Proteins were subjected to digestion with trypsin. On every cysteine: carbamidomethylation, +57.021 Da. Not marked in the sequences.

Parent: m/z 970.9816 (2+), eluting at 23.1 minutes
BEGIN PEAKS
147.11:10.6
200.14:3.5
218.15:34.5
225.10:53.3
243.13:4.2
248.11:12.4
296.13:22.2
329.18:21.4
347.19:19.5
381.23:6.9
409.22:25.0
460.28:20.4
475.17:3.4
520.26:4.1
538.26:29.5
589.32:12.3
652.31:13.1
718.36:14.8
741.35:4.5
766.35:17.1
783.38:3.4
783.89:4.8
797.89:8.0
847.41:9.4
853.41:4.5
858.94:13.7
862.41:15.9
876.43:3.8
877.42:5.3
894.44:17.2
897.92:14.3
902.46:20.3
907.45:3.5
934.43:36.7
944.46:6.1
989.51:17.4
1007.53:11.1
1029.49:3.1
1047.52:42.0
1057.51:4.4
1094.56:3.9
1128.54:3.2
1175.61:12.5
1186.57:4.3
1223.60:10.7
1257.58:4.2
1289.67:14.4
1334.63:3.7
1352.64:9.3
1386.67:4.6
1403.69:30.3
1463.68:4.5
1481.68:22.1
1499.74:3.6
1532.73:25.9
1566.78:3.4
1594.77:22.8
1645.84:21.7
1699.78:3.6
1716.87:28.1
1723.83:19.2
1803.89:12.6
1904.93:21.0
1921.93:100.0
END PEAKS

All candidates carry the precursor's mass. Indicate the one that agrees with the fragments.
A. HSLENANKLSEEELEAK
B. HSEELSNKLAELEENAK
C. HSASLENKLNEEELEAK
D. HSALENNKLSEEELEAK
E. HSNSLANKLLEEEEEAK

Answer: D (HSALENNKLSEEELEAK). Count of matched b and y ions: 30 for A, 10 for B, 24 for C, 36 for D and 13 for E.

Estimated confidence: 0.99
Ions assigned: b2 = 225.10; y9 = 1047.52; y8 = 934.43; y2 = 218.15; y12 = 1403.69; b5 = 538.26; y15 = 1716.87; y13 = 1532.73; b4 = 409.22; b14 = 1594.77; b3 = 296.13; b13 = 1481.68; y14 = 1645.84; y3-H2O = 329.18; y4 = 460.28; y16++ = 902.46; y3 = 347.19; b15 = 1723.83; b9-H2O = 989.51; b8 = 894.44; b7 = 766.35; b15++ = 862.41; y6 = 718.36; y11 = 1289.67; b16++ = 897.92; y15++ = 858.94; b6 = 652.31; y16 = 1803.89; y10 = 1175.61; y5 = 589.32; b9 = 1007.53; b11 = 1223.60; y1 = 147.11; y7 = 847.41; b12 = 1352.64; b14++ = 797.89; a4 = 381.23; b8-NH3 = 877.42; y12-NH3 = 1386.67; b15-H2O++ = 853.41; b13-H2O = 1463.68; b13++ = 741.35; internal-LE = 243.13; b5-H2O = 520.26; b10 = 1094.56; b8-H2O = 876.43; b12-H2O = 1334.63; y2-H2O = 200.14; internal-SEEE = 475.17; a14 = 1566.78